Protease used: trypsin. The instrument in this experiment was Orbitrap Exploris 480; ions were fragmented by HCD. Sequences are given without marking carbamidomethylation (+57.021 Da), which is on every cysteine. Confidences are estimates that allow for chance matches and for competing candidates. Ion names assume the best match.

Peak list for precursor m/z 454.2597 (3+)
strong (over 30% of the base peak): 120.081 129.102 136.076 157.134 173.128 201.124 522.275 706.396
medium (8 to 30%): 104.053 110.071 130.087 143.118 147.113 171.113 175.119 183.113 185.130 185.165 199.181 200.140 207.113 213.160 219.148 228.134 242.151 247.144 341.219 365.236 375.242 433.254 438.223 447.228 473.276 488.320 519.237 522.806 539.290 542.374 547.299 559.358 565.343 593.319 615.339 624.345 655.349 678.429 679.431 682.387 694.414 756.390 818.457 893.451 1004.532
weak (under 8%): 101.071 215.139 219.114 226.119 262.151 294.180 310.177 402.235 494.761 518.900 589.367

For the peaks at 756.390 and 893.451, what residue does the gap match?
Peak-to-peak difference 137.061; matches histidine (H), residue mass 137.059.

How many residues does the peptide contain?
The peptide has 12 residues.

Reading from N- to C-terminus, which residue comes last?
Lysine, K.

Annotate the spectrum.
129.102 -> y1-18 | 120.081 -> immonium F | 136.076 -> immonium Y | 624.345 -> y11^2+ | 110.071 -> immonium H | 147.113 -> y1 | 171.113 -> b2 | 242.151 -> int GLA | 143.118 -> a2 | 893.451 -> y7 | 756.390 -> y6 | 655.349 -> y5 | 447.228 -> y7^2+ | 615.339 -> y11-18^2+ | 539.290 -> y9^2+ | 130.087 -> y1-17 | 438.223 -> y7-18^2+ | 310.177 -> y2 | 402.235 -> b8^2+ | 494.761 -> y8-18^2+

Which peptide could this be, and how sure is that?
LGLAIHTPTFYK
Confidence: secure

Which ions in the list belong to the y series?
y1, y2, y5, y6, y7, y9 and y11.

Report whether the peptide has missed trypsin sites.
None.